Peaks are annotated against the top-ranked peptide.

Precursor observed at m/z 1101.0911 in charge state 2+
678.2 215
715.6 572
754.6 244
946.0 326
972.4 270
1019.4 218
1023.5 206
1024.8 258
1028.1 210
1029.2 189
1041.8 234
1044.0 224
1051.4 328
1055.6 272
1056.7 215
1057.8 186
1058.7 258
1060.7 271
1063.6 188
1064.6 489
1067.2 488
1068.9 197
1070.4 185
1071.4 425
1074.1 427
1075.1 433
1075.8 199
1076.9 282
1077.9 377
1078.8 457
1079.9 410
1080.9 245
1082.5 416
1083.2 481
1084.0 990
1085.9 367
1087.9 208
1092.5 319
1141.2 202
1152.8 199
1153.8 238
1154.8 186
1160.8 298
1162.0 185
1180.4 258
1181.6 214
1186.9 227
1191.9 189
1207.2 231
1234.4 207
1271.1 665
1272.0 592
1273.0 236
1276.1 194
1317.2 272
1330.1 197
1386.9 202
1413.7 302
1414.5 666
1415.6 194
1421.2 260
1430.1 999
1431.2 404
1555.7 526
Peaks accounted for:
y9	1063.6
y10	1160.8
y12	1430.1
y12++	715.6
b9-H2O	1023.5
b18++ or y18-H2O++	1028.1
p-H2O++	1092.5
y10 iso1	1162.0
y12 iso1	1431.2
Hits:
  QLQEGTDIRPLWGTAQLFK, strong
Modifications: none
Molecular formula: C100H157N27O29
Mass error: +1.6 ppm
Explained intensity: 16%
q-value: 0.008

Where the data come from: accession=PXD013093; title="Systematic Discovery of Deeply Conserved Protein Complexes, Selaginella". This one is from Selaginella moellendorffii. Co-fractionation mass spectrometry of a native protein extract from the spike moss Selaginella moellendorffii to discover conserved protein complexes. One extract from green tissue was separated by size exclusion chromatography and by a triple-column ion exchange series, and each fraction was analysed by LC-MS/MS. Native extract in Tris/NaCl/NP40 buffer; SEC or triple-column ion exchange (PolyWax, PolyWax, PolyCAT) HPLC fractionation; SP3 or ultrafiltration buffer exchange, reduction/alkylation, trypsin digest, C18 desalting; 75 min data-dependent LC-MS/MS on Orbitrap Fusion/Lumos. Sample details: run type: fraction series; material: green tissue; extract: native protein extract, size exclusion chromatography; fraction: SEC fraction 20. Proteolysis: trypsin. Instrument of acquisition: Orbitrap Fusion Lumos. Fragments were measured at unit resolution, so match them within 0.5 m/z.